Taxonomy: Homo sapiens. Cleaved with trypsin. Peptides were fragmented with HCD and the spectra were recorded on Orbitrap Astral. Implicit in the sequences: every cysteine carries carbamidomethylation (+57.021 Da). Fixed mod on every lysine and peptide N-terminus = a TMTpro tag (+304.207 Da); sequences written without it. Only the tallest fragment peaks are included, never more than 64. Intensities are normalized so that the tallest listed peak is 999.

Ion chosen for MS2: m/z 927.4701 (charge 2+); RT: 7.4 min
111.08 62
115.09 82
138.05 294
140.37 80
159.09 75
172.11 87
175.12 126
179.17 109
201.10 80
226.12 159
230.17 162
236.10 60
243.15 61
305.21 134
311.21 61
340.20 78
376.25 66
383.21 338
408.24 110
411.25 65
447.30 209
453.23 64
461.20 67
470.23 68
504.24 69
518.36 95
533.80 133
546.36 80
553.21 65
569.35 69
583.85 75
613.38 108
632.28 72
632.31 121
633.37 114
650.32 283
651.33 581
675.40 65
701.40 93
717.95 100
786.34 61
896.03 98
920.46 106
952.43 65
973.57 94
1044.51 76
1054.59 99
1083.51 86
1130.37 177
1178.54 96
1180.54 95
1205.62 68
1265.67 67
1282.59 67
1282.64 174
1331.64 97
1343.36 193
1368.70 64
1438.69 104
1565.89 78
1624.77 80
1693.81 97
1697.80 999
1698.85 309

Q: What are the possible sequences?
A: AAVEVEWDYSPQR
Probability correct: 0.99

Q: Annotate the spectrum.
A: {"159.09": "imm W", "175.12": "y1", "305.21": "cleaved tag", "376.25": "b1", "383.21": "y3-NH3", "470.23": "y4-NH3", "518.36": "a3", "546.36": "b3", "632.31": "y5-H2O", "650.32": "y5", "675.40": "b4"}

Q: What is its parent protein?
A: Ceruloplasmin (CP, P00450), residues 737 to 749.

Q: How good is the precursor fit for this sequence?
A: m/z (calc) = 927.4713; error = -1.3 ppm.

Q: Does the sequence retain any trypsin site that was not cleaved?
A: No missed sites.